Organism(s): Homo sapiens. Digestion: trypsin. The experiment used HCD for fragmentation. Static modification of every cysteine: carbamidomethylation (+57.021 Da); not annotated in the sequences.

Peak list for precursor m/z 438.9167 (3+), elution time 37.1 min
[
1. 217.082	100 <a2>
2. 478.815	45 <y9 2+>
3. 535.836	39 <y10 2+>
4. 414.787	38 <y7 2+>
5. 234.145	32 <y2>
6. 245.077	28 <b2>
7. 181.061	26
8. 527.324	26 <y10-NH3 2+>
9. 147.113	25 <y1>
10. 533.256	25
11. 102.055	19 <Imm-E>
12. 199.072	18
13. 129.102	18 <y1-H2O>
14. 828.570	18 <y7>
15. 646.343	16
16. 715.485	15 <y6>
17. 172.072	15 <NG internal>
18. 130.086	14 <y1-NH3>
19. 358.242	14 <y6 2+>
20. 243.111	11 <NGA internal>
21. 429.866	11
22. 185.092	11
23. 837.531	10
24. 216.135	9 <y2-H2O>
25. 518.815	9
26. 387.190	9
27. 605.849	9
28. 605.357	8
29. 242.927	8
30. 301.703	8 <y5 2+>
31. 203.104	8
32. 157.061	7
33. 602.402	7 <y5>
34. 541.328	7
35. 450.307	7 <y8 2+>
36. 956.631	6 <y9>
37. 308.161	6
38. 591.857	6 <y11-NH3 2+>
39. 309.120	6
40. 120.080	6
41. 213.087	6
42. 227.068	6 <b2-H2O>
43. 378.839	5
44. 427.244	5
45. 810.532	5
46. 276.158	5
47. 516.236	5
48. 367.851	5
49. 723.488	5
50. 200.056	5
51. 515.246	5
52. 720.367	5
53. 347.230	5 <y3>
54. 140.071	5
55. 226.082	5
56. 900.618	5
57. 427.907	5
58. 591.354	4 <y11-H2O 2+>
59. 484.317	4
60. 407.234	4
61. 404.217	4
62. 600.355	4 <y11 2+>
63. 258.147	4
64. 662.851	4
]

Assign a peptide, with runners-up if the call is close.
DENGALIRVISK
Match probability: 0.99

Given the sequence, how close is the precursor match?
We calculate m/z 438.9174, so the error is -1.6 ppm.

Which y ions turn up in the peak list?
y1, y2, y3, y5, y6, y7, y8, y9, y10 and y11.

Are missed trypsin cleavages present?
It contains 1, located after R8.